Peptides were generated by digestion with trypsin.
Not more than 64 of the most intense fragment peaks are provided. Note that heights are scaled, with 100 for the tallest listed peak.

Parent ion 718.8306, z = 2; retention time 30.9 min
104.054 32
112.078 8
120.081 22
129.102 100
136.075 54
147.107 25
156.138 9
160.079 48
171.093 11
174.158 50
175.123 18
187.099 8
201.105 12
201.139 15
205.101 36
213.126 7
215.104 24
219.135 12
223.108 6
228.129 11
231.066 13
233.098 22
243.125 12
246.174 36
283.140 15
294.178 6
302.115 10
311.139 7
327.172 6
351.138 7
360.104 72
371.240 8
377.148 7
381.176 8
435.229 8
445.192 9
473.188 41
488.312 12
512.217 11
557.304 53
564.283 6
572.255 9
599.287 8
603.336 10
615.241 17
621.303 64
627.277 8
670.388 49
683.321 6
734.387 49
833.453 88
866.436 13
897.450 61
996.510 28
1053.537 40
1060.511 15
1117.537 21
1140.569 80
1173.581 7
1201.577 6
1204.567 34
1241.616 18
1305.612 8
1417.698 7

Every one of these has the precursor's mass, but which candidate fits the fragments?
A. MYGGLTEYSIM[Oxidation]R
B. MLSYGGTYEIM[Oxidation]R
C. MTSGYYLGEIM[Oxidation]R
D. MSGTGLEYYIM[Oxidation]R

MTSGYYLGEIM[Oxidation]R, candidate C.

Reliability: confident, 99%
Marked peaks: 104.054 = immonium M, 136.075 = immonium Y, 205.101 = a_2, 233.098 = b_2, 302.115 = b_3-H2O, 371.240 = y_3-CH4SO, 377.148 = b_4, 557.304 = y_5-CH4SO, 564.283 = y_4, 621.303 = y_5, 670.388 = y_6-CH4SO, 734.387 = y_6, 833.453 = y_7-CH4SO, 897.450 = y_7, 996.510 = y_8-CH4SO, 1053.537 = y_9-CH4SO, 1060.511 = y_8, 1117.537 = y_9, 1140.569 = y_10-CH4SO, 1204.567 = y_10, 1241.616 = y_11-CH4SO, 1305.612 = y_11